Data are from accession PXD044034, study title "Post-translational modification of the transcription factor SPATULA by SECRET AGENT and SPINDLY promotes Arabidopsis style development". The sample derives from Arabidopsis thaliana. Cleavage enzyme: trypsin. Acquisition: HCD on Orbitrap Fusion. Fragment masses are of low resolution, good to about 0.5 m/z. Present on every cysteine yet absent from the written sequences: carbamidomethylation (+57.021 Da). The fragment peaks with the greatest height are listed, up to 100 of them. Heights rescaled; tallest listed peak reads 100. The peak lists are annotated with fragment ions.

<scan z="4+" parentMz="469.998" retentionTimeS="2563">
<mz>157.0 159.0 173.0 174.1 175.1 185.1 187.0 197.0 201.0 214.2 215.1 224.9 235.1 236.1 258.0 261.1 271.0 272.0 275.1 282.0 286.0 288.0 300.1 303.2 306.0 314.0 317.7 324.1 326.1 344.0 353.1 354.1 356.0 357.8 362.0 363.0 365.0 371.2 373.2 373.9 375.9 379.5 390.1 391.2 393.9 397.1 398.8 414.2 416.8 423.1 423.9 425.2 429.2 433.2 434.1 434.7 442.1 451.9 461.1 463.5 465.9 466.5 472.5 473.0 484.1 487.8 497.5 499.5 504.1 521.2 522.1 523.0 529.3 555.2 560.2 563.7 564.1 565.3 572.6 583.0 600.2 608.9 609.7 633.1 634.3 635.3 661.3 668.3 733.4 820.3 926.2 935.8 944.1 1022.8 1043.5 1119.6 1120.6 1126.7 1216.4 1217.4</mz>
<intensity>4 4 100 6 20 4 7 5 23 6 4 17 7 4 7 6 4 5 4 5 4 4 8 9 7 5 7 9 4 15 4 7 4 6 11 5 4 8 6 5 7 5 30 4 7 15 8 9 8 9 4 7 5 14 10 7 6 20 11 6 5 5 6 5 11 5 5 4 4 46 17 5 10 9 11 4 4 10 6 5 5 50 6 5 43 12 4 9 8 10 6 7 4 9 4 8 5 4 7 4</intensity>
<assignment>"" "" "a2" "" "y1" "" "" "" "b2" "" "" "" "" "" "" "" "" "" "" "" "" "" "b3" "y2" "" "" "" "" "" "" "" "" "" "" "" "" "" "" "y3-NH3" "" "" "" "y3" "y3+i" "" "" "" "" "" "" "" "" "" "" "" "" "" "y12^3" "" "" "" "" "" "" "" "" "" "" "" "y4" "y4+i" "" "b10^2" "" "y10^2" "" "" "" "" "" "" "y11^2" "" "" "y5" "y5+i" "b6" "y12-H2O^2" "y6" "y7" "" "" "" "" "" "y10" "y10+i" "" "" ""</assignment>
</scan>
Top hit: SLVSHHPPSDSVLMSKR (0.99)
PTMs: none | Elemental formula: C80H133N25O25S | Intensity explained: 48% | Backbone bonds with an ion: 12 of 16 | Observed mass: 1875.963 Da | Stretches of unproven order: S1-L2, S4-H5, P8-D10